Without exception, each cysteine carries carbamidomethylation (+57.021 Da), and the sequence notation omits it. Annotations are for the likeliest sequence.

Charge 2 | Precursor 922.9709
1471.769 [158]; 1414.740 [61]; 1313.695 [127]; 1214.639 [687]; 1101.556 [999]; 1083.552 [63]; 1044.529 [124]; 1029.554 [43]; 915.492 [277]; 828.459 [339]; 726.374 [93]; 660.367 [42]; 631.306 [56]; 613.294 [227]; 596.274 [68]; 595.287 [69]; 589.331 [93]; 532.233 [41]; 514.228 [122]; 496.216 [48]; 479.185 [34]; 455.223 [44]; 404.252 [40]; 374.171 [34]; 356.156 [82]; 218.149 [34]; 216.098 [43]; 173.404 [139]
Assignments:
- y(2) +AK, 218.149
- y(4) +SV, 404.252
- y(6) +GQ, 589.331
- y(7) +A, 660.367
- y(9) +PA, 828.459
- y(10) +S, 915.492
- y(11) +E, 1044.529
- y(12) +G, 1101.556
- y(13) +I, 1214.639
- y(14) +V, 1313.695
- y(15) +T, 1414.740
- y(16) +G, 1471.769
- b(4), 374.171
- b(6) +GT, 532.233
- b(7) +V, 631.306
- y(12)-18, 1083.552
- b(4)-18, 356.156
- b(6)-18, 514.228
- b(7)-18, 613.294
- b(8)-18, 726.374
- int. SQ, 216.098
Top candidate: SASQGTVIGESPAAGQSVAK
Probability: 99%
Modifications: none
Formula: C76H129N23O30
Calculated monoisotopic mass: 1843.9276 Da
Mass error: -0.2 ppm
Share of listed intensity explained: 89%
Protein's organism: Ferrimicrobium acidiphilum
Precursor neutral mass: 1843.927 Da
Stretches of unproven order: S1-Q4, P12-A13, G15-Q16, S17-V18, A19-K20

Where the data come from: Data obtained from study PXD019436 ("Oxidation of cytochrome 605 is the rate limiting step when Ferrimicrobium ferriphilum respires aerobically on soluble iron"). This one is from Ferrimicrobium acidiphilum DSM 19497. Conditions of this sample: strain: DSM 19497; material: cells. The peptides result from digestion with trypsin. How were the spectra acquired? On Orbitrap Fusion, using HCD.